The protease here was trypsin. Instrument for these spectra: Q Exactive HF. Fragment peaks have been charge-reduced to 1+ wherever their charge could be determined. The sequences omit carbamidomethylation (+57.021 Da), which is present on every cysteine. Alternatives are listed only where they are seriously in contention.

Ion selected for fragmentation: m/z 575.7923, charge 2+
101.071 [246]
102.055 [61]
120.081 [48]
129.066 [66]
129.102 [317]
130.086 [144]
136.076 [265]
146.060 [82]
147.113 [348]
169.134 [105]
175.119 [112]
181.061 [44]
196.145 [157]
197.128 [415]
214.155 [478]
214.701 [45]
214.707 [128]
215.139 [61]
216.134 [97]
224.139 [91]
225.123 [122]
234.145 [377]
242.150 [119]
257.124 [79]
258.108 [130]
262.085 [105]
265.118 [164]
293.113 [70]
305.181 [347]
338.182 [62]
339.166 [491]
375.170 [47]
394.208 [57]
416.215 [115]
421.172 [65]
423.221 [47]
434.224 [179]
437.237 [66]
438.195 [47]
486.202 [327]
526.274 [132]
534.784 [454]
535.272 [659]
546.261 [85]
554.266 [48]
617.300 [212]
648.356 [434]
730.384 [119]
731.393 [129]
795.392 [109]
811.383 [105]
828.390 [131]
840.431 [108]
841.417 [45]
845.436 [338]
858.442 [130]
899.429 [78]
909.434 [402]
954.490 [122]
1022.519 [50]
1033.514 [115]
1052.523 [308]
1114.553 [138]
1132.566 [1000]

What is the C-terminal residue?
Residue: lysine (K).

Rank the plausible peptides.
{"QLNM[+15.9949]LTEASK": "99%"}

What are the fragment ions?
535.272 = y5, 339.166 = b3-17, 214.155 = a2, 648.356 = y6, 197.128 = int LT-18, 909.434 = y8, 234.145 = y2, 147.113 = y1, 305.181 = y3, 845.436 = y8-64, 486.202 = b4-17, 129.102 = y1-18, 101.071 = a1, 434.224 = y4, 130.086 = y1-17, 828.390 = b7-18, 731.393 = y7-64, 225.123 = b2-17, 242.150 = b2, 416.215 = y4-18, 795.392 = y7, 262.085 = int NM[+15.9949], 216.134 = y2-18, 224.139 = b2-18, 899.429 = b8-18, 338.182 = b3-18, 102.055 = immonium E, 215.139 = int LT, 1022.519 = y9, 375.170 = int LNM[+15.9949]

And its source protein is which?
Kinesin-like protein KIF15 (KIF15, Q9NS87), residues 1071 to 1080.

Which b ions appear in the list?
b2.

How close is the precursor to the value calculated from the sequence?
That is an error of +0.1 ppm, since the calculated m/z is 575.7923.